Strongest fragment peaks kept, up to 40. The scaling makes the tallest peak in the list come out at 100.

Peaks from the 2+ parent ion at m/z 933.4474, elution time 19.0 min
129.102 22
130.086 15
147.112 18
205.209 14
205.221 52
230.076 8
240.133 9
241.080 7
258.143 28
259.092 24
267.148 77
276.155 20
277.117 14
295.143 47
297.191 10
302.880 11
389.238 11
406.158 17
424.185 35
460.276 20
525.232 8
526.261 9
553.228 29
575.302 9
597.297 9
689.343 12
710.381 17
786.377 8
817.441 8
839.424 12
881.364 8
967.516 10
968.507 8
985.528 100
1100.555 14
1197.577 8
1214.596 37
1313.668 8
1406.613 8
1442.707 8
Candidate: FFEEVNDPAKNDALEK, probability 0.99
Modifications: none
Formula: C83H124N20O29
Calculated mass: 1864.8843 Da
Protein match: Very long-chain specific acyl-CoA dehydrogenase, mitochondrial (Acadvl, P50544)
Protein positions: 113-128
Neutral mass: 1864.880 Da
Residues the ladder does not order: P8-A9
What each peak is: 985.528 (y9), 267.148 (a2), 295.143 (b2), 1214.596 (y11), 424.185 (b3), 553.228 (b4), 258.143 (y2-H2O), 259.092 (internal EE), 129.102 (y1-H2O), 276.155 (y2), 460.276 (y4), 147.112 (y1), 406.158 (internal FEE), 130.086 (y1-NH3), 277.117 (internal FE), 1100.555 (y10), 689.343 (y6), 389.238 (y3), 297.191 (internal PAK), 967.516 (y9-H2O), 575.302 (y5), 597.297 (internal PAKNDA), 526.261 (internal PAKND), 1313.668 (y12), 817.441 (y7), 1197.577 (y11-NH3), 525.232 (a4), 968.507 (y9-NH3), 1406.613 (b12), 230.076 (internal ND), 1442.707 (y13), 881.364 (b7), 786.377 (y14^2), 241.080 (internal EE-H2O)

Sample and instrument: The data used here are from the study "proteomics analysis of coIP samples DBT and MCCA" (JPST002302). The sample analysed here came from Mus musculus. Sample conditions: genotype: wild type; treatment: anti-MCCA antibody pull-down. Digestion enzyme: trypsin. MS instrument: Q Exactive | fragmentation: HCD.